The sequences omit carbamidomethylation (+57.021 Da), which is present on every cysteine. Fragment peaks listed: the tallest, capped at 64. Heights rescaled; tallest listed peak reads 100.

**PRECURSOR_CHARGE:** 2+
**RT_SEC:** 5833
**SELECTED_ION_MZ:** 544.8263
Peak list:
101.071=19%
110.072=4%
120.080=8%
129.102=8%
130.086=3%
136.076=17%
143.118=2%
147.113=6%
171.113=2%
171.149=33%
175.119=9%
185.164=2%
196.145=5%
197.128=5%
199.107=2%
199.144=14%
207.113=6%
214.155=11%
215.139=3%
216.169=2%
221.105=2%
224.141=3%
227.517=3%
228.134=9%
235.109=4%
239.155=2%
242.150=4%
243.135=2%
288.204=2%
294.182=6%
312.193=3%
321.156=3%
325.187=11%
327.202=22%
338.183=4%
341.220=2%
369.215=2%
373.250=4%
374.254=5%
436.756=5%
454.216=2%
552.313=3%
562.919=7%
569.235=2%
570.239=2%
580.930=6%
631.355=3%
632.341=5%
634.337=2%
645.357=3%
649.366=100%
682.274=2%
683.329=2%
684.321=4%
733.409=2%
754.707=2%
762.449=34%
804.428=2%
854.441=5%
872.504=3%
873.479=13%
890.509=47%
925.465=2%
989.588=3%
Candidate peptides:
1. VVQLPTIYR (prob. 99%)
Mods: none
Mass error: -0.9 ppm
Intensity explained: 76%
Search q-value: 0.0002
Protein's organism: Saccharomyces cerevisiae
Neutral mass: 1087.638 Da
Specificity: one end was not made by the enzyme
Identified fragments:
- Q immonium, 101.071
- Y immonium, 136.076
- PT-CO internal, 171.113
- a2, 171.149
- y1, 175.119
- TI-H2O internal, 197.128
- PT internal, 199.107
- b2, 199.144
- QL-CO internal, 214.155
- TI internal, 215.139
- VQ internal, 228.134
- QL internal, 242.150
- LPT-H2O internal, 294.182
- LPT internal, 312.193
- y2-NH3, 321.156
- y5^2+, 325.187
- b3, 327.202
- y2, 338.183
- VQL internal, 341.220
- y7-H2O^2+, 436.756
- y4, 552.313
- y5-H2O, 631.355
- y5-NH3, 632.341
- y5, 649.366
- y6, 762.449
- y7-H2O, 872.504
- y7-NH3, 873.479
- y7, 890.509

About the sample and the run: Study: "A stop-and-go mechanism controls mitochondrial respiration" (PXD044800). The biological source of the sample is Saccharomyces cerevisiae. Conditions of this sample: material: mitochondria. The sample was digested using trypsin. Mass spectrometer: Orbitrap Exploris 480.